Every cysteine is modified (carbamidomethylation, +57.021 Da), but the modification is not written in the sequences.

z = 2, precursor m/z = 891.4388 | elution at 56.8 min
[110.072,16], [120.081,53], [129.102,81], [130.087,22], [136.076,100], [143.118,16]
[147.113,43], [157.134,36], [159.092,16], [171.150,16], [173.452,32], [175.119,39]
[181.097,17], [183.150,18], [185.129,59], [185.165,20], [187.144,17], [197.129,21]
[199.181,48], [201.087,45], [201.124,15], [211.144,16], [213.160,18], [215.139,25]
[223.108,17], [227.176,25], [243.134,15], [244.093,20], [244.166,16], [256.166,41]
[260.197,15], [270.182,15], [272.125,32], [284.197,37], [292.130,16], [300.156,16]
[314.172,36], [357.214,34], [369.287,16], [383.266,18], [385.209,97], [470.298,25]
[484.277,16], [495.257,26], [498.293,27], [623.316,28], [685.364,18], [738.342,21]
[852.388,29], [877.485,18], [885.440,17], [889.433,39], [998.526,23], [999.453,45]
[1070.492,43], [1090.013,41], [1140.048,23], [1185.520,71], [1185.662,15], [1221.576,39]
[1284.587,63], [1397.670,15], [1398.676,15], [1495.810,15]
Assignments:
Imm-F	120.081
y1-H2O	129.102
y1-NH3	130.087
Imm-Y	136.076
y1	147.113
a2	157.134
b2	185.129
internal-IV-CO	185.165
internal-AE	201.087
internal-IV	213.160
internal-EI-CO	215.139
internal-EI	243.134
internal-DQ	244.093
b3	256.166
internal-AAE	272.125
internal-GAY	292.130
internal-AEI	314.172
a4	357.214
b4	385.209
a5	470.298
y5	495.257
b5	498.293
y6	623.316
y7	738.342
y8	852.388
y9	999.453
y10	1070.492
y11	1185.520
y12	1284.587
y13	1397.670
y13 isotope	1398.676
Candidate: LAAEIVDAFNDQGGAYK (0.99)
Mods: none | Molecular formula: C79H120N20O27 | Monoisotopic mass: 1780.8632 Da | Cleavages seen: 12 of 16 | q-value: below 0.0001 | Residues whose order the peaks leave open: L1-A2, G13-Y16

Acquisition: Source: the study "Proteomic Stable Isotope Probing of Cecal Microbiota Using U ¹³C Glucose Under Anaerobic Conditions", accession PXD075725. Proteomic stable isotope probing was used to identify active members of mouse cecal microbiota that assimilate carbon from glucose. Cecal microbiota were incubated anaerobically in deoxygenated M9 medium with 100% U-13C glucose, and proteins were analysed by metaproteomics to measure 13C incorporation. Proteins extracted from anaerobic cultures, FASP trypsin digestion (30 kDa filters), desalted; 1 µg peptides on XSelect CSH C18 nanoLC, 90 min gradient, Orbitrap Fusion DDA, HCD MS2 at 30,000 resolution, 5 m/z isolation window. Conditions of this sample: organism: mouse cecal microbiota; treatment: 100% U-13C glucose labelling; medium: deoxygenated M9 medium with 0.3 g/L sodium thioglycolate; setting: anaerobic incubation. Protease used: trypsin. Instrument: Orbitrap Fusion Lumos; fragmentation: HCD.